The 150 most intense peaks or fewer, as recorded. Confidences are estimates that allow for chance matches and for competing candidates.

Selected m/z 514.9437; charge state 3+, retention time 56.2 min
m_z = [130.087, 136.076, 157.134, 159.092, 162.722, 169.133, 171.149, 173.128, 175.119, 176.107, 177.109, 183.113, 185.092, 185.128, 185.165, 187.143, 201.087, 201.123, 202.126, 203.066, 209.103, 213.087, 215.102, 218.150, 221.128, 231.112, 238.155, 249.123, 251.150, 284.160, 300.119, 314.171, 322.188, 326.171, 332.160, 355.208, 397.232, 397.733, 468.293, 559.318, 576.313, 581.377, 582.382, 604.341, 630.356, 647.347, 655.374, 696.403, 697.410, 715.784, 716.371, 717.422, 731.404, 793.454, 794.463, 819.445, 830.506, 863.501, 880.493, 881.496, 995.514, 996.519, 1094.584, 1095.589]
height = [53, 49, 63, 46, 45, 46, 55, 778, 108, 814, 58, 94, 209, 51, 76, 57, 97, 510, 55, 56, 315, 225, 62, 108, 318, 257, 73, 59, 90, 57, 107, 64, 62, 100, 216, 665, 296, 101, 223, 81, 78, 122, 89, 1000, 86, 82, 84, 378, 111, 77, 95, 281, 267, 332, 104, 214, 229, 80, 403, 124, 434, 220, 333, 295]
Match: FTTVVDSPDLIHAK
Assignment confidence: very high, 99%
Modified residues: none
Theoretical neutral mass: 1541.8090 Da
Backbone bonds with an ion: 10 of 13
Source protein: Nebulin-related-anchoring protein (Nrap, Q80XB4)
Residues: 1453-1466
Protein's organism: Mus musculus
Neutral mass: 1541.809 Da
Order not shown by the fragments: F1-T2, T3-V4, A13-K14
Identified fragments: y2 +AK 218.150, y3 +H 355.208, y4 +I 468.293, y5 +L 581.377, y6 +D 696.403, y7 +P 793.454, y7(2+) 397.232, y8 +S 880.493, y9 +D 995.514, y10 +V 1094.584, b2 +FT 249.123, y1-NH3 130.087, y2-NH3 201.123, b2-H2O 231.112, b3-H2O 332.160, a2 221.128, SP internal 185.092, DS internal 203.066, HA internal 209.103, PD internal 213.087, VD internal 215.102, IH internal 251.150, DSP internal 300.119, VVD internal 314.171, IHA internal 322.188, PDL internal 326.171, PDLIH internal 576.313, PDLIHA internal 647.347, y2-NH3 13C 202.126, y7(2+) 13C 397.733, y5 13C 582.382, y6 13C 697.410, y7 13C 794.463, y8 13C 881.496, y9 13C 996.519, y10 13C 1095.589

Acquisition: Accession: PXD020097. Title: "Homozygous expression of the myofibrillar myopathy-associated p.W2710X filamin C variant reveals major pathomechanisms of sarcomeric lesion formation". Sample: Mus musculus. Protease for the digest: trypsin. Instrument | Q Exactive.